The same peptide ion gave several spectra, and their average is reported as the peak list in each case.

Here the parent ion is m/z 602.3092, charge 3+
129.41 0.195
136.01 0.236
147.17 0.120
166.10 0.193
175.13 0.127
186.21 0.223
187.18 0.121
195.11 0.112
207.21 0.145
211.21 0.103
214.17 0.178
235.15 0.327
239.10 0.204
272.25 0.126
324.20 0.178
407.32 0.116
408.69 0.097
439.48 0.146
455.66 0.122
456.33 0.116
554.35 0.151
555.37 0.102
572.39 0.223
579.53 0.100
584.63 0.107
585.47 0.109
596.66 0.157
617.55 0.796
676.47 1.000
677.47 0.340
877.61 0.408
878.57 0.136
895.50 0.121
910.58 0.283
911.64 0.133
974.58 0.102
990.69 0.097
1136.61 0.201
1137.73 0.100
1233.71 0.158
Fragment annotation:
175.13: y1 +R
579.53: y5
676.47: y6 +P
910.58: y8 +PH
1136.61: y10 +PE
1233.71: y11 +P
617.55: y11++
239.10: b2 +HT
572.39: b5 +SVF
895.50: b8 +PPE
214.17: y2-H2O
554.35: b5-H2O
439.48: b8-H2O++
974.58: b9-H2O
211.21: a2
407.32: y7++ or b4-H2O
596.66: p-H2O+++
136.01: immonium Y
677.47: y6 M+1
911.64: y8 M+1
1137.73: y10 M+1
Proposed peptides:
#1 HTSVFPPEPHPLAYGR | very high, 99%
Modifications: none
Molecular formula: C84H121N23O22
Calculated monoisotopic mass: 1803.9057 Da
Intensity explained: 62%
Cleavages seen: 7 of 15

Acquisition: The sample comes from Zea mays. Fragmented by HCD. Fragments were measured at unit resolution, so match them within 0.5 m/z.